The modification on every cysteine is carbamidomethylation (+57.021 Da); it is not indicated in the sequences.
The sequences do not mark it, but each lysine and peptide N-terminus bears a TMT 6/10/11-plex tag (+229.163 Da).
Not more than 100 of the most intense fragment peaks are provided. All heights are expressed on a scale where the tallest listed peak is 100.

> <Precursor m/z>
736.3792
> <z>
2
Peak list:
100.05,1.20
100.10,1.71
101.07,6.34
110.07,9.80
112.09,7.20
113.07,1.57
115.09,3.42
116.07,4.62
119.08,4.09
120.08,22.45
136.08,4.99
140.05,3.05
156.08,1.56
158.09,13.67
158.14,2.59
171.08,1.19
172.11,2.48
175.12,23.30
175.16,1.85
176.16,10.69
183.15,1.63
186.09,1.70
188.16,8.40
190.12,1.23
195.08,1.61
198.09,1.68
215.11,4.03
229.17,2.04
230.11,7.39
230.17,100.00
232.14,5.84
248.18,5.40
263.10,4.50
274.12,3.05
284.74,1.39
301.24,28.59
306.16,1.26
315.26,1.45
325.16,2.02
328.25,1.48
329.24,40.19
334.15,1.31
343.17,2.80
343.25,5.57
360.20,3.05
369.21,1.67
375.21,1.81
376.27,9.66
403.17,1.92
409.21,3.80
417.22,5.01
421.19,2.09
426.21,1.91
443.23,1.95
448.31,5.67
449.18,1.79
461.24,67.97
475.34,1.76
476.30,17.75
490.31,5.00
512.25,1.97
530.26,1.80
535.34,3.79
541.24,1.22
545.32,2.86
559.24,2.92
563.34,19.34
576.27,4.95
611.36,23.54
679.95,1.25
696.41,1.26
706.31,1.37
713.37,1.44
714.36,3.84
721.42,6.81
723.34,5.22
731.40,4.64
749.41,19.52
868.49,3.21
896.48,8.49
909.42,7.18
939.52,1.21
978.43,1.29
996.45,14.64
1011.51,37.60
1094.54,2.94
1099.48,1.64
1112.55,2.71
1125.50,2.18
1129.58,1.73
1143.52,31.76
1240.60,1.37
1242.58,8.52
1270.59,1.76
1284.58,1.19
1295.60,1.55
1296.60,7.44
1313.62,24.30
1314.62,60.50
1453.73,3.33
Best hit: VFSWFDTQGR, probability 0.99
Modifications: only the fixed ones; Elemental formula: C66[13C]4H99N16[15N]O18; Calculated monoisotopic mass: 1470.7459 Da; Explained intensity: 68%; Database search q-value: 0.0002; Measured neutral mass: 1470.744 Da; Order taken from the database: none
Ions assigned: y1 (175.12); y2 (232.14); y3 (360.20); y4 (461.24); y5 (576.27); y6 (723.34); y7 (909.42); y8 (996.45); y9 (1143.52); b1 (329.24); b2 (476.30); b3 (563.34); b4 (749.41); b5 (896.48); b6 (1011.51); b7 (1112.55); b8 (1240.60); y1-NH3 (158.09); y2-NH3 (215.11); y3-NH3 (343.17); y4-H2O (443.23); y5-NH3 (559.24); y6-NH3 (706.31); y8-H2O (978.43); y9-H2O (1125.50); b3-H2O (545.32); b4-H2O (731.40); b7-H2O (1094.54); a1 (301.24); a2 (448.31); a3 (535.34); a4 (721.42); a5 (868.49); internal QG (186.09); internal TQ (230.11); internal FD (263.10); internal SW (274.12); internal WF-CO (306.16); internal WF (334.15); internal FSW-H2O (403.17); internal FSW (421.19); internal WFD (449.18); immonium Q (101.07); immonium R-NH3 (112.09); immonium F (120.08); cleaved tag (230.17)

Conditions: Sample: Nematostella vectensis. Sample details: material: decellularized mesoglea (extracellular matrix). Peptides were generated by digestion with trypsin. Instrument used: Q Exactive.